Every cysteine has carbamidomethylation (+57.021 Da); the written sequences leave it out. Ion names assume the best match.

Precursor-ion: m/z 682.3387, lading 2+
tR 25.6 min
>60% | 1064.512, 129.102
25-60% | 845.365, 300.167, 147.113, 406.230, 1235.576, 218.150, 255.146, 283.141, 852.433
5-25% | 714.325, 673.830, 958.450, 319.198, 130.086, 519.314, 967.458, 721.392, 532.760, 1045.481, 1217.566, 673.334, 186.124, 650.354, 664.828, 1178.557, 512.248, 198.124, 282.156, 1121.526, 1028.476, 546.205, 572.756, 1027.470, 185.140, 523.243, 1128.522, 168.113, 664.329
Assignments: 147.113 [y1]; 218.150 [y2]; 319.198 [y3]; 406.230 [y4]; 519.314 [y5]; 650.354 [y6]; 721.392 [y7]; 852.433 [y8]; 967.458 [y9]; 1064.512 [y10]; 532.760 [y10^2]; 1178.557 [y11]; 1235.576 [y12]; 186.124 [b2]; 300.167 [b3]; 512.248 [b5]; 714.325 [b7]; 845.365 [b8]; 958.450 [b9]; 1045.481 [b10]; 523.243 [b10^2]; 1217.566 [b12]; 129.102 [y1-H2O]; 130.086 [y1-NH3]; 168.113 [b2-H2O]; 282.156 [b3-H2O]; 283.141 [b3-NH3]; 1027.470 [b10-H2O]; 1128.522 [b11-H2O]; 673.334 [precursor-H2O^2]; 673.830 [precursor-NH3^2]; 546.205 [int PDMAM]; 1028.476 [b10-H2O iso1]
Top hit: KGNPDMAMLSTAK
Probability correct: 99%
Molecular formula: C56H98N16O19S2; Intensity explained: 90%; Bonds covered: 12 of 12; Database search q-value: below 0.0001

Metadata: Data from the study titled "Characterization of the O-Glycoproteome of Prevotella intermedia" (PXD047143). Sample organism: Prevotella intermedia ATCC 25611 = DSM 20706. Recorded for this sample: strain: ATCC 25611. Protease used: trypsin. Spectra from Orbitrap Fusion Lumos.